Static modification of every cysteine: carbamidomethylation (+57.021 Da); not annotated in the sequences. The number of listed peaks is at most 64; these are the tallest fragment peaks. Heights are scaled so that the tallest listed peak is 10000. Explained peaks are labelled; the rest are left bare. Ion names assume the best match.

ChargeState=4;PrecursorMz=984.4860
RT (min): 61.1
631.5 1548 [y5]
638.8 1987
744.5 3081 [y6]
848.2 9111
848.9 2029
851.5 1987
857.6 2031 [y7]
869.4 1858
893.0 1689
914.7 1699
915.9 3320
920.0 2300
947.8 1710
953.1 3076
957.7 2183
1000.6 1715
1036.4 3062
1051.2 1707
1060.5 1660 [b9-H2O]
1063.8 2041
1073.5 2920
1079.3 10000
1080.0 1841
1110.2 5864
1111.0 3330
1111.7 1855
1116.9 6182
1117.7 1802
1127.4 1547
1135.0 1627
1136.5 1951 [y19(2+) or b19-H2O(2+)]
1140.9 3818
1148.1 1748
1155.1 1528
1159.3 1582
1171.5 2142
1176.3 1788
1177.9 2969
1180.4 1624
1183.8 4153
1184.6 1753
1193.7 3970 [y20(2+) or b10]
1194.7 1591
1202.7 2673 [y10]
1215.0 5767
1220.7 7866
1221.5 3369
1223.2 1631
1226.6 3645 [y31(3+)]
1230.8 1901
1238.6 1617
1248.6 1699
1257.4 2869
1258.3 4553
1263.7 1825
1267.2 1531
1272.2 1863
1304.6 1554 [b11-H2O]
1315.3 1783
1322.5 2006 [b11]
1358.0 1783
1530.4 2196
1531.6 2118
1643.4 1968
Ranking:
- EQQEAIEHIDEVQNEIDRLN[Deamidated]EQASEEILKVEQK: 25%
- EQQEAIEHIDEVQN[Deamidated]EIDRLNEQASEEILKVEQK: 20%
- EQQEAIEHIDEVQNEIDRLNEQ[Deamidated]ASEEILKVEQK: 15%
- EQQEAIEHIDEVQNEIDRLNEQASEEILKVEQK via the M+1 peak: 15%

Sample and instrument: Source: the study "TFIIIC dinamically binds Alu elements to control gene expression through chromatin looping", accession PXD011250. Sampled organism(s): Homo sapiens. Sample details: extract: chromatin immunoprecipitation, on-bead tryptic digest. The digestion used trypsin. MS2 spectra: CID, acquired on LTQ Orbitrap Velos. The fragment scans are low resolution (about ±0.5 m/z).